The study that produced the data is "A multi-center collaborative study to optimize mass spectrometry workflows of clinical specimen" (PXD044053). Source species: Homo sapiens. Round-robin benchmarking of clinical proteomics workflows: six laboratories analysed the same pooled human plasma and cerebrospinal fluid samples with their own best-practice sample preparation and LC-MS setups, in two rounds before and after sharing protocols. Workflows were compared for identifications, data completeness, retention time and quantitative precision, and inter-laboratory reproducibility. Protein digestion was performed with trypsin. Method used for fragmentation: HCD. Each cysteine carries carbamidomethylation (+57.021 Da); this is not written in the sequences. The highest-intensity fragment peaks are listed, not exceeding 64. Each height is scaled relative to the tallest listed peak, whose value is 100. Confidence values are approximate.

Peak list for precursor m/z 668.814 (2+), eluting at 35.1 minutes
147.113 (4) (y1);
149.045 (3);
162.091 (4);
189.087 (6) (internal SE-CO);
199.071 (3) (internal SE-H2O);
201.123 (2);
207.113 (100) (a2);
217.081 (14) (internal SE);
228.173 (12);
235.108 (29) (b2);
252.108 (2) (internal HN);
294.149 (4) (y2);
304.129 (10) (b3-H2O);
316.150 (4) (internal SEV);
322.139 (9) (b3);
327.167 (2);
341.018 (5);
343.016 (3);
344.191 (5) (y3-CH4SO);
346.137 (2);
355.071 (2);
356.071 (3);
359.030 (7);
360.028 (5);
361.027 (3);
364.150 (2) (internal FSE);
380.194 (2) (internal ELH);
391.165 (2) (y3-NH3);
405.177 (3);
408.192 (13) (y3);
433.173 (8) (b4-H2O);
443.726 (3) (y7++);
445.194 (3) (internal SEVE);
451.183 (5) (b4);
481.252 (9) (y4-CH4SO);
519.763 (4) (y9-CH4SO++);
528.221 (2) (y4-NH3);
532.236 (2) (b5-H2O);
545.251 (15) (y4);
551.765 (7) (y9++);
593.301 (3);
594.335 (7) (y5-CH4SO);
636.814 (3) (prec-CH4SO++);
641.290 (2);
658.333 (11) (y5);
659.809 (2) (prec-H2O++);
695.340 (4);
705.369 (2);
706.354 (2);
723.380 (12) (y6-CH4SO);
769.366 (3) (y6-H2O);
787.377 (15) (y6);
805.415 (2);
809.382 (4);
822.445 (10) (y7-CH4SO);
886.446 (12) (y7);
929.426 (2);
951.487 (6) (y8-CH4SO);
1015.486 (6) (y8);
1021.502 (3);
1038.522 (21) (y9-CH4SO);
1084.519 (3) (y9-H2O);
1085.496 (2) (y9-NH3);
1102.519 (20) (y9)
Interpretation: SFSEVELHNM(ox)K (prob. 0.99)
Modified residues: oxidation on M10
Calculated monoisotopic mass: 1335.6129 Da
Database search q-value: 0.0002
Organism: Homo sapiens
Observed mass: 1335.613 Da